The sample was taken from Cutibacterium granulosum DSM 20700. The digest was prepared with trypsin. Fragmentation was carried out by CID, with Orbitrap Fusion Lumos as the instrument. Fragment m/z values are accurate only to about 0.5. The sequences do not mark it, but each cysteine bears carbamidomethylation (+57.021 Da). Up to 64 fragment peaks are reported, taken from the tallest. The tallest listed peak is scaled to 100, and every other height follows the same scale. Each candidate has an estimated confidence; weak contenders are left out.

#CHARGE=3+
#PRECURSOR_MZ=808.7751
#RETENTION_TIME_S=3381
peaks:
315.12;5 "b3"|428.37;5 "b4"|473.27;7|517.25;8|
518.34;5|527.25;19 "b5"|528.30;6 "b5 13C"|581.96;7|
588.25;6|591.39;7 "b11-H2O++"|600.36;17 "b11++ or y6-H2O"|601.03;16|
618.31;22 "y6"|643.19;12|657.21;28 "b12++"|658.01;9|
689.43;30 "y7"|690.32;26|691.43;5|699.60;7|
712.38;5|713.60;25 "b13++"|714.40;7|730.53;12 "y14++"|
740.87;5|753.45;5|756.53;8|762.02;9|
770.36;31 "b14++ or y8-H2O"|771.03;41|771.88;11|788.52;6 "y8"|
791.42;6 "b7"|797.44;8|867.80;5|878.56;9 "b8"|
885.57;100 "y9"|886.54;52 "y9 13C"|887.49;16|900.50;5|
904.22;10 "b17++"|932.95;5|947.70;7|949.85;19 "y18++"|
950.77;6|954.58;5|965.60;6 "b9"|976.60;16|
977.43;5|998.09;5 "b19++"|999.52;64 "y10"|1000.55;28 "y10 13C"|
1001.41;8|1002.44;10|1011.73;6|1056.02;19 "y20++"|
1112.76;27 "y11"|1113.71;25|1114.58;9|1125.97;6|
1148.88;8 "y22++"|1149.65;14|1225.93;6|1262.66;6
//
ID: KADLVYTSSPHLLNPVAGMIAAR, 0.99
PTMs: none
Chemical formula: C108H178N30O31S
Theoretical neutral mass: 2423.2995 Da
Matched intensity: 61%
Protein's organism: Cutibacterium granulosum
Precursor neutral mass: 2423.303 Da
Residues the ladder does not order: A2-D3, Y6-T7, P10-L12, G18-M19, I20-R23